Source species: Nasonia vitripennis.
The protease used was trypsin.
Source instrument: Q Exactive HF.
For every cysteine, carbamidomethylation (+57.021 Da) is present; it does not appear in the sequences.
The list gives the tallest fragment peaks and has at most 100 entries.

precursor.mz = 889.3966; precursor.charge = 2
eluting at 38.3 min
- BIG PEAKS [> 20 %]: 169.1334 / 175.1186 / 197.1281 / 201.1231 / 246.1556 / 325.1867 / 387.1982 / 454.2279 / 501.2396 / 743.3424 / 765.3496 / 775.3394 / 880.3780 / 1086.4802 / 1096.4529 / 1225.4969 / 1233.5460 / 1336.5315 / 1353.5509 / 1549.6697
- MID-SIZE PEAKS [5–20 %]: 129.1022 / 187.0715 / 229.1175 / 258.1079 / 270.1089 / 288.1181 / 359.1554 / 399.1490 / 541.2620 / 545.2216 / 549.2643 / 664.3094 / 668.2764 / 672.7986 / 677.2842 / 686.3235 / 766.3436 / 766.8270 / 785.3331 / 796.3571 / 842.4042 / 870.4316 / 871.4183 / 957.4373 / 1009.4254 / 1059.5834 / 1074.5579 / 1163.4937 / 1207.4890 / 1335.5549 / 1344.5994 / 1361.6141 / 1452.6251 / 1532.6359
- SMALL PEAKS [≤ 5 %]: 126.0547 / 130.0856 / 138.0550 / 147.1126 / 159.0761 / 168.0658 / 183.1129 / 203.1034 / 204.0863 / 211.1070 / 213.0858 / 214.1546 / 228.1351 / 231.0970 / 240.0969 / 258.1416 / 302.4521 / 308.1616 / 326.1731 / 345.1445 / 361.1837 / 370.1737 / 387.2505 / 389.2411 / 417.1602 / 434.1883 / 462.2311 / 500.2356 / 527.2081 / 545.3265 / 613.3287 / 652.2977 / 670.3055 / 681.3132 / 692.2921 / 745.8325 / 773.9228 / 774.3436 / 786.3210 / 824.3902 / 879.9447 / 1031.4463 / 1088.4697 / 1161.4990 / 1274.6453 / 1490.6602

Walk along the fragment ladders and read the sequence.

The neutral mass of the precursor (m/z 889.3966, 2+) is 1776.779 Da.

Reading from the C-terminal end, the y series starts at water plus a proton (19.018):
y1 175.1186: +156.1008 = R
y3 387.1982: +212.0796 = a gap that fits D + P (order open)
y4 501.2396: +114.0414 = N
y5 664.3094: +163.0698 = Y
y6 765.3496: +101.0402 = T
y7 880.3780: +115.0284 = D
y8 1009.4254: +129.0474 = E
y9 1096.4529: +87.0275 = S
y10 1225.4969: +129.0440 = E
y11 1353.5509: +128.0540 = Q
y12 1452.6251: +99.0742 = V
y13 1549.6697: +97.0446 = P
Remaining mass between the last y ion and MH+: 228.12 = a gap that fits D + L/I, or E + V (order open)

b ladder, read from the N-terminal end, beginning with a proton (1.007):
b2 229.1175: +228.1102 = a gap that fits D + L/I, or E + V, or M + P (order open)
b3 326.1731: +97.0556 = P

Sequence with mass gaps: (228.1102 Da)PVQESEDTYN(212.0796 Da)R.

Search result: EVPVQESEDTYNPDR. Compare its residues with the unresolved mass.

228.1102 = EV (calculated 228.111)
212.0796 = PD (calculated 212.080)
Total: 1776.780 Da calculated, 1776.779 Da from the precursor.

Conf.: firm, 99%
Fragment assignments: 775.3394 y13++; 1096.4529 y9; 169.1334 int VP-CO; 1225.4969 y10; 1353.5509 y11; 387.1982 y3; 325.1867 int PVQ; 880.3780 y7; 175.1186 y1; 197.1281 int VP; 501.2396 y4; 454.2279 int PVQE; 201.1231 a2; 1549.6697 y13; 765.3496 y6; 1336.5315 y11-NH3; 766.8270 y13-NH3++; 1009.4254 y8; 766.3436 y13-H2O++; 668.2764 y11-H2O++; 258.1079 int QE; 664.3094 y5; 1452.6251 y12; 229.1175 b2; 1335.5549 y11-H2O; 1207.4890 y10-H2O; 677.2842 y11++; 1532.6359 y13-NH3; 541.2620 int PVQES; 308.1616 b3-H2O; 326.1731 b3; 670.3055 int PVQESE; 240.0969 int QE-H2O; 213.0858 int PD; 211.1070 b2-H2O; 228.1351 int VQ; 370.1737 y3-NH3
Looks chimeric with: DATEQFEDVGHSTDAR, charge 2, m/z 889.39; its peaks: 187.0715 b2; 246.1556 y2; 288.1181 b3; 361.1837 y3; 417.1602 b4; 462.2311 y4; 545.2216 b5; 549.2643 y5; 686.3235 y6; 692.2921 b6; 743.3424 y7; 957.4373 y9; 1086.4802 y10; 1233.5460 y11; 1361.6141 y12